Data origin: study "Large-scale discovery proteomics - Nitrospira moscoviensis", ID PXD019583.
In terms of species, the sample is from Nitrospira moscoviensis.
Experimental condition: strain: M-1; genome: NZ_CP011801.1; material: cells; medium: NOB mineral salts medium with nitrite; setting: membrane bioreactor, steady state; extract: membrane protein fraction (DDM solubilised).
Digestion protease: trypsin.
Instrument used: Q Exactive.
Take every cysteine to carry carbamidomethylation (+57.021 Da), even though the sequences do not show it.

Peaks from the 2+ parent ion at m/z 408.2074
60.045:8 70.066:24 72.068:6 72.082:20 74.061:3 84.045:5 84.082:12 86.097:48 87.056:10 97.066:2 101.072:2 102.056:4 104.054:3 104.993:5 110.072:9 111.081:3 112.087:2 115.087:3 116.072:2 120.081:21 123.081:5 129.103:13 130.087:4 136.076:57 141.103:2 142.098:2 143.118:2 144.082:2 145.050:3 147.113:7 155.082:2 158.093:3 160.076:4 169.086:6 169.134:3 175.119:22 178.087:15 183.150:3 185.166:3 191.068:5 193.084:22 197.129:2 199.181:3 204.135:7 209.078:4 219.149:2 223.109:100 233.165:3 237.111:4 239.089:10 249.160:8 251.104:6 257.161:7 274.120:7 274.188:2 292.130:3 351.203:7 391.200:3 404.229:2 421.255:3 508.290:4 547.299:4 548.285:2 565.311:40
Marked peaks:
y_1 +R 175.119
y_2 +V 274.188
y_3 +F 421.255
y_4 +S 508.290
y_5 +G 565.311
b_2 +SY 251.104
y_1-NH3 158.093
y_2-NH3 257.161
y_3-NH3 404.229
y_5-H2O 547.299
y_5-NH3 548.285
a_1 60.045
a_2 223.109
internal-GSF-H2O 274.120
internal-GSF 292.130
internal-GSFV 391.200
Imm-V 72.082
Imm-R-NH3 112.087
Imm-F 120.081
Imm-Y 136.076
Suggested sequence: SYGSFVR 0.99
Modifications: none; Formula: C37H54N10O11; Explained intensity: 52%; Source protein: Heat shock protein, Hsp20 family (NITMOv2_2089, A0A0K2GC20); Position in protein: 100-106; Order not shown by the fragments: S1-Y2